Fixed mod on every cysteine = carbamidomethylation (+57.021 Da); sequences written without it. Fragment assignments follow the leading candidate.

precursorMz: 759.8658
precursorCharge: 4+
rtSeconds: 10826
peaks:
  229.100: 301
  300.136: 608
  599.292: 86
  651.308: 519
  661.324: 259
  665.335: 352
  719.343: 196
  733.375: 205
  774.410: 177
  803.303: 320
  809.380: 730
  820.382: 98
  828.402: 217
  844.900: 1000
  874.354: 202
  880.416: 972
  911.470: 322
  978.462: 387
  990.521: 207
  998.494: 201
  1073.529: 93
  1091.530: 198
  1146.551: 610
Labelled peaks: y6 at 661.32, y7 at 774.41, y8 at 911.47, y11 2+ at 599.29, y14 2+ at 809.38, y15 2+ at 844.90, y16 2+ at 880.42, b7 at 820.38, b10 at 1091.53, y13-NH3 2+ at 719.34, b10-H2O at 1073.53
Top candidate: ESFKQEALASWAAYQETGQHLTGQEAR [probable]
Error: -1.1 ppm
Share of listed intensity explained: 50%
Cleavages seen: 9 of 26
From protein: Ribbon-helix-helix protein CopG domain-containing protein (PP_2499, Q88JZ4)
Position in protein: 45-71

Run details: Origin (species): Pseudomonas putida KT2440. Recorded for this sample: strain: PaW85 (KT2440 isogenic); material: whole cells; genotype: rluA deletion; medium: M9 glucose + casamino acids; time: mid-log phase. The proteins underwent trypsin digestion. The instrument in this experiment was LTQ Orbitrap XL.